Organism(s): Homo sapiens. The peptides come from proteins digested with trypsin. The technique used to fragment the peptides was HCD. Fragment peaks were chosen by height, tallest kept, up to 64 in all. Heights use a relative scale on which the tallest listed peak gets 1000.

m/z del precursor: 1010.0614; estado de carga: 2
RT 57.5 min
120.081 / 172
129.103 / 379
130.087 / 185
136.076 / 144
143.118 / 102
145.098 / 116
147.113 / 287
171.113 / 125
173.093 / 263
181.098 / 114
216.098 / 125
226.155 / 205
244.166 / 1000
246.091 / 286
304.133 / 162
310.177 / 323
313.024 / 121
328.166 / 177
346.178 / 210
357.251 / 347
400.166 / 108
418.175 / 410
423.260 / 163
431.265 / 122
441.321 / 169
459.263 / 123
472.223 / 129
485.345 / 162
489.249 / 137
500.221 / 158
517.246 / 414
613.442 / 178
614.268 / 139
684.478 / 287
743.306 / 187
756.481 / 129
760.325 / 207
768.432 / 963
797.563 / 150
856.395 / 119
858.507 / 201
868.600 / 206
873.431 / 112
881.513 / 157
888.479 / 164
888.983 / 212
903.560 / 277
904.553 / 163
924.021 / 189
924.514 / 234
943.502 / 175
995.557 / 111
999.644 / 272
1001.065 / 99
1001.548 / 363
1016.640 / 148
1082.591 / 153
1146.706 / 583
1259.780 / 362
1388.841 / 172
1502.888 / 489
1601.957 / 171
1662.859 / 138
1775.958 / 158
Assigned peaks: 147.113 y1 +K; 244.166 y2 +P; 357.251 y3 +L; 485.345 y4 +K; 613.442 y5 +K; 684.478 y6 +A; 797.563 y7 +I; 868.600 y8 +A; 999.644 y9 +M; 1146.706 y10 +F; 1388.841 y12 +EI; 1502.888 y13 +N; 1601.957 y14 +V; 858.507 y15++ +N; 924.021 y16++ +M; 173.093 b2 +TA; 304.133 b3 +M; 418.175 b4 +N; 517.246 b5 +V; 760.325 b7 +NE; 1662.859 b15; 1775.958 b16 +L; 888.479 b16++; 129.103 y1-H2O; 130.087 y1-NH3; 226.155 y2-H2O; 400.166 b4-H2O; 500.221 b5-NH3; 614.268 b6-NH3; 743.306 b7-NH3; 856.395 b8-NH3; 145.098 a2; 489.249 a5; 1001.065 prec-H2O++; 1001.548 prec-NH3++; 246.091 MN internal; 441.321 IAKK internal; 120.081 imm. F; 888.983 b16++ isotope; 924.514 y16++ isotope
Peptide candidates:
1. TAMNVNEIFMAIAKKLPK [confident]
Modifications: none
Monoisotopic mass: 2018.1057 Da
Intensity explained: 68%
Species: Homo sapiens
Observed mass: 2018.108 Da